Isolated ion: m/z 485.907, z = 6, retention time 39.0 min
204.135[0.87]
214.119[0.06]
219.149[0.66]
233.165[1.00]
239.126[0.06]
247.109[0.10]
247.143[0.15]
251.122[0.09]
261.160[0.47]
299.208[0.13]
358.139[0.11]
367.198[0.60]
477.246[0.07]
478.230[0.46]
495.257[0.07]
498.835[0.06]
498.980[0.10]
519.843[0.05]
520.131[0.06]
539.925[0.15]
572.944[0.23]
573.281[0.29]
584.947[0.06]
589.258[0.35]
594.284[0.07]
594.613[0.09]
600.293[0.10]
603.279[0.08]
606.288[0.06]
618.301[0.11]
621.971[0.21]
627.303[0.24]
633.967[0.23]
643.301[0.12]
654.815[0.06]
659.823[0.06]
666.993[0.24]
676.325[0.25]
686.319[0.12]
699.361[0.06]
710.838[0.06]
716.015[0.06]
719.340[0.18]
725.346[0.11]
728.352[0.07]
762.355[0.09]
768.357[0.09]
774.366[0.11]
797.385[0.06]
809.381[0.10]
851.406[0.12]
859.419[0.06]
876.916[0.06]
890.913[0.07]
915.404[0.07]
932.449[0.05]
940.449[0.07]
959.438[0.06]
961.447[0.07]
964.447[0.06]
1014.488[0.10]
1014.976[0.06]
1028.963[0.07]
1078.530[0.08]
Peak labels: y2 204.135; internal VGG 214.119; a2 233.165; b2 261.160; internal GIK 299.208; y3 367.198; y4-18 477.246; y4-17 478.230; y4 495.257; y9-18^2+ 594.284; y9^2+ 603.279; y5-18 606.288
Ranked matches:
#1 IFVGGIKEDTEEHHLRDYFEQYGK 0.90
Modifications: none; Chemical formula: C132H192N34O41; Explained intensity: 38%; Neutral mass: 2909.398 Da; Order not fixed by the main ion series: I1-F2, V3-L15, R16-E20, G23-K24

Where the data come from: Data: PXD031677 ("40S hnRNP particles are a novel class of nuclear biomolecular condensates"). Organism: Homo sapiens. Digestion protease: trypsin.